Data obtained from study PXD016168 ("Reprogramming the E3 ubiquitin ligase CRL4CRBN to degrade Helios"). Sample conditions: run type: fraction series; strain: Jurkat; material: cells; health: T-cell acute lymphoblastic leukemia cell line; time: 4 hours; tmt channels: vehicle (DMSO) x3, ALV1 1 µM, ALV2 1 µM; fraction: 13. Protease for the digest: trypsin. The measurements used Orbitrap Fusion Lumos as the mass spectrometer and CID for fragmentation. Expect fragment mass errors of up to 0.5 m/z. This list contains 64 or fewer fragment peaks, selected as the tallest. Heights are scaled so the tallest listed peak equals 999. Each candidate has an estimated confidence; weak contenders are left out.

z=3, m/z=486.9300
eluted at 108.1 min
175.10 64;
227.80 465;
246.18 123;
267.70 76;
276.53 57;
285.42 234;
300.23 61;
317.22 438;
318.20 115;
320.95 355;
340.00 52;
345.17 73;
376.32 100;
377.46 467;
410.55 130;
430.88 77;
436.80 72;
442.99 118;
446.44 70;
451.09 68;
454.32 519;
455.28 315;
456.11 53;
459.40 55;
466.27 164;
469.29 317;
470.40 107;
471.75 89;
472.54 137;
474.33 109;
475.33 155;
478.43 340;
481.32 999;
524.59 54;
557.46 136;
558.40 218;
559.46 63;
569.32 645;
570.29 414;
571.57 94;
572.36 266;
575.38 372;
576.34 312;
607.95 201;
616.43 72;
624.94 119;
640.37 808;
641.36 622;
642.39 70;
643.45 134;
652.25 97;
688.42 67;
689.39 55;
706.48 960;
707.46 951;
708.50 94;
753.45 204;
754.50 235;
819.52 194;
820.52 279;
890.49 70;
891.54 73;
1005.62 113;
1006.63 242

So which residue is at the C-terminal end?
Arginine, i.e. R.

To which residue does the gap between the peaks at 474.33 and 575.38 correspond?
Peak-to-peak difference 101.05; matches threonine (T), residue mass 101.05.

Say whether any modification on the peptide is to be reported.
Yes. Modification entry: a TMT 6/10/11-plex tag on the N-terminus.

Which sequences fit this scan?
#1 [TMT6plex]-IMTMLADHAAR: 99%

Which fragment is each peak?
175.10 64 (y1);
227.80 465 (y4^2+);
246.18 123 (y2);
267.70 76 (unassigned);
276.53 57 (unassigned);
285.42 234 (y5^2+);
300.23 61 (y3-NH3);
317.22 438 (y3);
318.20 115 (unassigned);
320.95 355 (y6^2+);
340.00 52 (unassigned);
345.17 73 (unassigned);
376.32 100 (unassigned);
377.46 467 (y7^2+);
410.55 130 (b5^2+);
430.88 77 (unassigned);
436.80 72 (b6-H2O^2+);
442.99 118 (y8^2+);
446.44 70 (a2);
451.09 68 (unassigned);
454.32 519 (y4);
455.28 315 (unassigned);
456.11 53 (unassigned);
459.40 55 (unassigned);
466.27 164 (unassigned);
469.29 317 (unassigned);
470.40 107 (unassigned);
471.75 89 (unassigned);
472.54 137 (unassigned);
474.33 109 (b2);
475.33 155 (unassigned);
478.43 340 (unassigned);
481.32 999 (precursor-H2O^3+);
524.59 54 (unassigned);
557.46 136 (b3-H2O);
558.40 218 (unassigned);
559.46 63 (unassigned);
569.32 645 (y5);
570.29 414 (unassigned);
571.57 94 (unassigned);
572.36 266 (unassigned);
575.38 372 (b3);
576.34 312 (unassigned);
607.95 201 (unassigned);
616.43 72 (unassigned);
624.94 119 (unassigned);
640.37 808 (y6);
641.36 622 (unassigned);
642.39 70 (unassigned);
643.45 134 (unassigned);
652.25 97 (unassigned);
688.42 67 (b4-H2O);
689.39 55 (unassigned);
706.48 960 (b4);
707.46 951 (unassigned);
708.50 94 (unassigned);
753.45 204 (y7);
754.50 235 (unassigned);
819.52 194 (b5);
820.52 279 (unassigned);
890.49 70 (b6);
891.54 73 (unassigned);
1005.62 113 (b7);
1006.63 242 (unassigned)

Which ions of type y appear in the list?
y1, y2, y3, y4, y5, y6, y7 and y8.

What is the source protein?
Exportin-1 (XPO1, O14980), residues 4 to 14.

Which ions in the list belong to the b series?
b2, b3, b4, b5, b6 and b7.

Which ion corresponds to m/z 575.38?
The ion observed at m/z 575.38 is b3. It represents the first 3 residues (IMT), charge 1+.